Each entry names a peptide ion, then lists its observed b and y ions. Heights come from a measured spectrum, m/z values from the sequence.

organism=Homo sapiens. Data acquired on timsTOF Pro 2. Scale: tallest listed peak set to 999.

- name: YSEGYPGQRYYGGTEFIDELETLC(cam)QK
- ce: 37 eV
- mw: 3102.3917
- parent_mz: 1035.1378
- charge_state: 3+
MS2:
380.15/351 (b3)
435.20/347 (y3)
437.17/342 (b4)
548.29/135 (y4)
600.23/617 (b5)
649.33/211 (y5)
682.80/792 (b11++)
697.28/320 (b6)
739.82/292 (b13++)
762.87/310 (y12++)
778.38/558 (y6)
854.87/144 (b15++)
870.41/405 (y15++)
891.46/279 (y7)
928.40/175 (b16++)
951.94/405 (y16++)
984.94/585 (b17++)
1020.50/207 (y8)
1033.47/320 (y17++)
1038.46/400 (b9)
1042.46/437 (b18++)
1106.98/531 (b19++)
1135.53/301 (y9)
1163.52/729 (b20++)
1201.53/45 (b10)
1228.04/410 (b21++)
1252.59/450 (y21++)
1334.12/310 (y22++)
1335.11/999 (b23++)
1364.59/130 (b11)
1427.16/351 (y24++)
1479.15/391 (b25++)

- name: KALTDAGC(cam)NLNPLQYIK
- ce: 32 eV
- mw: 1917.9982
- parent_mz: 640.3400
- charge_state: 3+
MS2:
522.76/894 (b10++)
551.32/834 (y4)
600.34/654 (b6)
631.83/683 (y10++)
664.40/999 (y5)
695.86/338 (y12++)
761.46/443 (y6)
817.39/676 (b8)
875.50/969 (y7)
931.43/706 (b9)
1044.51/330 (b10)
1158.56/346 (b11)

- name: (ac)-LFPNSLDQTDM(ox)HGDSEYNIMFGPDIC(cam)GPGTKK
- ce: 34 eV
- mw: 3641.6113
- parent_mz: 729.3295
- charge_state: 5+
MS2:
217.14/192 (y4++)
275.21/248 (y2)
430.74/272 (y8++)
488.25/494 (y9++)
514.27/198 (b4)
536.78/703 (y10++)
565.29/431 (y11++)
587.35/316 (y6)
638.82/999 (y12++)
704.34/452 (y13++)
714.38/346 (b6)
747.38/334 (y7)
760.88/372 (y14++)
817.91/228 (y15++)
860.47/461 (y8)
975.49/225 (y9)
1058.52/148 (b9)
1072.55/183 (y10)
1129.57/301 (y11)
1276.64/180 (y12)
1407.68/151 (y13)

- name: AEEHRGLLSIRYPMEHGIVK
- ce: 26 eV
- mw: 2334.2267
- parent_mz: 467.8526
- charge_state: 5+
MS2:
330.13/396 (b3)
397.20/966 (b7++)
416.29/438 (y4)
497.26/248 (b9++)
553.35/561 (y5)
615.33/719 (y10++)
623.29/388 (b5)
682.39/999 (y6)
715.38/900 (y12++)
771.93/776 (y13++)
793.40/949 (b7)
813.43/694 (y7)
827.43/438 (b14++)
856.98/652 (y15++)
891.95/611 (b15++)
910.48/553 (y8)

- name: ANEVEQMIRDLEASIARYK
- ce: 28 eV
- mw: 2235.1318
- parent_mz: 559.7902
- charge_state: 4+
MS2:
315.13/462 (b3)
404.74/545 (y7++)
537.31/931 (y4)
717.91/999 (y12++)
737.43/560 (y6)
783.43/893 (y13++)
808.47/424 (y7)
847.46/916 (y14++)
911.98/795 (y15++)
937.51/507 (y8)
961.51/613 (y16++)
1165.62/318 (y10)

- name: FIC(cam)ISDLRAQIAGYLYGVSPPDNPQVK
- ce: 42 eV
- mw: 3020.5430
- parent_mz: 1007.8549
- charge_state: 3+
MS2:
447.74/874 (y8++)
569.30/520 (y11++)
804.91/943 (b14++)
894.47/423 (y8)
981.50/402 (y9)
1021.03/430 (b18++)
1064.55/923 (b19++)
1137.59/673 (y11)
1143.62/409 (y21++)
1204.61/423 (b10)
1244.65/999 (y23++)
1300.65/569 (y12)
1301.19/700 (y24++)
1438.23/250 (b26++)

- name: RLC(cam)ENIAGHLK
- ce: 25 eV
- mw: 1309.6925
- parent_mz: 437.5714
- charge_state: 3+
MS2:
260.20/415 (y2)
270.19/281 (b2)
280.14/366 (b4++)
397.26/145 (y3)
430.22/303 (b3)
454.28/682 (y4)
525.31/999 (y5)
526.26/120 (b9++)
559.27/764 (b4)
638.40/248 (y6)
673.31/854 (b5)
752.44/268 (y7)
786.39/210 (b6)
857.43/197 (b7)
914.45/279 (b8)

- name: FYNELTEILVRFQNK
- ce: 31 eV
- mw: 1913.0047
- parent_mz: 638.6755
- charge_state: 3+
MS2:
261.16/31 (y2)
311.14/97 (b2)
389.21/83 (y3)
396.23/59 (y6++)
425.18/73 (b3)
452.77/178 (y7++)
509.31/158 (y8++)
536.28/163 (y4)
554.22/138 (b4)
573.84/192 (y9++)
624.36/290 (y10++)
667.31/55 (b5)
680.90/244 (y11++)
689.87/82 (b11++)
692.38/208 (y5)
745.42/400 (y12++)
763.41/85 (b12++)
768.36/58 (b6)
791.45/144 (y6)
802.44/999 (y13++)
883.98/268 (y14++)
884.46/147 (b14++)
897.40/47 (b7)
904.54/256 (y7)
1017.62/71 (y8)
1146.66/81 (y9)
1247.71/33 (y10)
1360.79/36 (y11)

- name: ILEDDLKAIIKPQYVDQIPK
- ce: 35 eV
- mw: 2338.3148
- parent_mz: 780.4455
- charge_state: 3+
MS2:
227.18/352 (b2)
244.17/371 (y2)
356.22/941 (b3)
431.74/909 (y7++)
471.24/224 (b4)
485.31/423 (y4)
544.29/743 (y9++)
586.27/723 (b5)
600.34/845 (y5)
608.34/538 (y10++)
626.88/442 (b11++)
675.41/775 (b12++)
699.36/621 (b6)
699.40/448 (y6)
721.42/154 (y12++)
756.94/666 (y13++)
820.97/602 (b14++)
820.99/615 (y14++)
827.45/461 (b7)
862.47/147 (y7)
870.50/756 (b15++)
877.53/884 (y15++)
898.49/288 (b8)
928.01/474 (b16++)
935.05/628 (y16++)
990.53/391 (y8)
992.04/596 (b17++)
992.56/563 (y17++)
1011.57/365 (b9)
1048.59/807 (b18++)
1057.08/999 (y18++)
1087.58/327 (y9)
1113.62/596 (y19++)
1124.66/333 (b10)
1252.75/333 (b11)
1328.76/346 (y11)

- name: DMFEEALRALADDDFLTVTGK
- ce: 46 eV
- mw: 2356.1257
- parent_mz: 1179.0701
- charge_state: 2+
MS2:
505.30/361 (y5)
765.45/571 (y7)
836.35/599 (b7)
995.50/714 (y9)
1176.57/866 (b10)
1181.57/638 (y11)
1247.61/999 (b11)
1362.64/790 (b12)
1477.66/752 (b13)